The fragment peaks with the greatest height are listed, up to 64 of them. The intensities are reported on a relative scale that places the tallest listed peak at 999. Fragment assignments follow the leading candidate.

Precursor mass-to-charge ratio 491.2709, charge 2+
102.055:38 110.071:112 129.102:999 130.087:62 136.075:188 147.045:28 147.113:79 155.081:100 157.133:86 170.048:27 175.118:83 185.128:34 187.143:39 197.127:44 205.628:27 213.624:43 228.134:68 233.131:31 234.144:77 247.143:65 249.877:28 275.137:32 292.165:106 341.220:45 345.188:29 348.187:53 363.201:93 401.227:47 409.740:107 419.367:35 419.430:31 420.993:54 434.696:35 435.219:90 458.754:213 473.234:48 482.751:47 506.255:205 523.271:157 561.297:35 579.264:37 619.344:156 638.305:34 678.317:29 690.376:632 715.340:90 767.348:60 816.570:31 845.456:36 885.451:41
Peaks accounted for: 147.113: y1 +K, 234.144: y2 +S, 348.187: y3 +N, 435.219: y4 +S, 506.255: y5 +A, 619.344: y6 +I, 690.376: y7 +A, 409.740: y8++ +K, 292.165: b2 +YK, 363.201: b3 +A, 129.102: y1-H2O, 130.087: y1-NH3, 401.227: y8-NH3++, 275.137: b2-NH3, 345.188: b3-H2O, 157.133: internal-AI-CO, 185.128: internal-AI, 136.075: imm. Y
Top candidate: YKAIASNSK (confidence 0.99)
Modifications: none | Chemical formula: C43H72N12O14 | Theoretical neutral mass: 980.5291 Da | Intensity explained: 63% | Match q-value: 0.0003 | Protein's organism: Mus musculus | Neutral mass: 980.527 Da

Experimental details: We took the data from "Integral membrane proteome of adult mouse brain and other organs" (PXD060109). This sample is of Mus musculus origin. The sample: genotype: wild type; material: spleen; extract: integral membrane fraction (carbonate-extracted); time: adult. Proteins were subjected to digestion with trypsin.